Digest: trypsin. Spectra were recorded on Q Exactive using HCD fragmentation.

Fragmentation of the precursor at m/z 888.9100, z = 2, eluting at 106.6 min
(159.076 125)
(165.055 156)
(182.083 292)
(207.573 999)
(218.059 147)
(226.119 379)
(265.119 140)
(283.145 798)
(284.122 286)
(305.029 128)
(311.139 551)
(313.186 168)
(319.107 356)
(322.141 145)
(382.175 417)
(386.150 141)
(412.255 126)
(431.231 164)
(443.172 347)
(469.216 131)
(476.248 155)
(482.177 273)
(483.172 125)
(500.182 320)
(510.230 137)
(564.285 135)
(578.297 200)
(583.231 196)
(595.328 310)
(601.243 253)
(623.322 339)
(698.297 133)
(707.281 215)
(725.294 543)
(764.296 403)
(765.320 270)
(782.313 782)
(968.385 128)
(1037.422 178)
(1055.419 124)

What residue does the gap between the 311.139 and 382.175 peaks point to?
Measured gap 71.036 versus residue mass 71.037: a match to alanine (A).

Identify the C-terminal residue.
Tyrosine, i.e. Y.

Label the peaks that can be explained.
182.083 = y1 +Y | 500.182 = y4 +C[Carbamidomethyl]GT | 725.294 = y6 +PQ | 782.313 = y7 +G | 968.385 = y8 +W | 1055.419 = y9 +S | 311.139 = b2 +FY | 382.175 = b3 +A | 510.230 = b5 +AG | 623.322 = b6 +L | 265.119 = y2-H2O | 322.141 = y3-H2O | 482.177 = y4-H2O | 707.281 = y6-H2O | 764.296 = y7-H2O | 1037.422 = y9-H2O | 283.145 = a2 | 595.328 = a6 | 159.076 = internal GT | 218.059 = internal C[Carbamidomethyl]G | 226.119 = internal PQ | 313.186 = internal AAGL | 319.107 = internal C[Carbamidomethyl]GT | 386.150 = internal PQC[Carbamidomethyl] | 443.172 = internal GPQC[Carbamidomethyl] | 469.216 = internal WGPQ

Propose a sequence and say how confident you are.
FYAAGLVSWGPQC[Carbamidomethyl]GTY 99%